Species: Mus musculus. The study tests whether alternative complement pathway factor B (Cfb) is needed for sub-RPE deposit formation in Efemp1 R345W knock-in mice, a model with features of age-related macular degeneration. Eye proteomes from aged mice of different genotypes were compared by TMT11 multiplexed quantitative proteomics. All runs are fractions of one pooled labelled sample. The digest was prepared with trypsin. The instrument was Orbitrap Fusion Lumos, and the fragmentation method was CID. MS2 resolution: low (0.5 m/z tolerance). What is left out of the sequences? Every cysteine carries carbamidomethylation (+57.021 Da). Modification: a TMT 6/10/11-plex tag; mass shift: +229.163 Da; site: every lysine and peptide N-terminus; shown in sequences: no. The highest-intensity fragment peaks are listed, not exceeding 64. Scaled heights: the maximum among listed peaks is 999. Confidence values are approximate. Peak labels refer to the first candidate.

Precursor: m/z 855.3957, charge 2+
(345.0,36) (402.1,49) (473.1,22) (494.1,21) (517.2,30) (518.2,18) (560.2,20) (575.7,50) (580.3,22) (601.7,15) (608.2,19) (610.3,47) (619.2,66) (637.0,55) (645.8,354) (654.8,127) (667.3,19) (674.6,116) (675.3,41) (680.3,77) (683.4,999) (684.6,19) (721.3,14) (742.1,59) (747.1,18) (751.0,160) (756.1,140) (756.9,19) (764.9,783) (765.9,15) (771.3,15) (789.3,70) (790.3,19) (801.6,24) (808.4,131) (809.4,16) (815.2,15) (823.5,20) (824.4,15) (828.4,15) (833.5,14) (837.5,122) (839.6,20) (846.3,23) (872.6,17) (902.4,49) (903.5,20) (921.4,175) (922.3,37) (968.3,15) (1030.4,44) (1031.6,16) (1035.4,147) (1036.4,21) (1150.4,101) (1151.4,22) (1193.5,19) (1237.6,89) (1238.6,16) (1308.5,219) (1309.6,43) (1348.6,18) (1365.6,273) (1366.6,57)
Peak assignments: 345.0 y2, 402.1 y3, 473.1 y4, 560.2 y5, 675.3 y6, 789.3 y7, 902.4 y8, 1030.4 y9, 517.2 b3, 680.3 b4, 808.4 b5, 921.4 b6, 1035.4 b7, 1150.4 b8, 1237.6 b9, 1308.5 b10, 1365.6 b11, 846.3 precursor-H2O++, 809.4 b5 isotope, 922.3 b6 isotope, 1036.4 b7 isotope, 1151.4 b8 isotope, 1238.6 b9 isotope, 1309.6 b10 isotope, 1366.6 b11 isotope
Top hit: ASEYQLNDSAGYY
ID confidence: near certain
Mods: only the fixed ones
Share of listed intensity explained: 34%
Bonds covered: 9 of 12
Specificity: one end was not made by the enzyme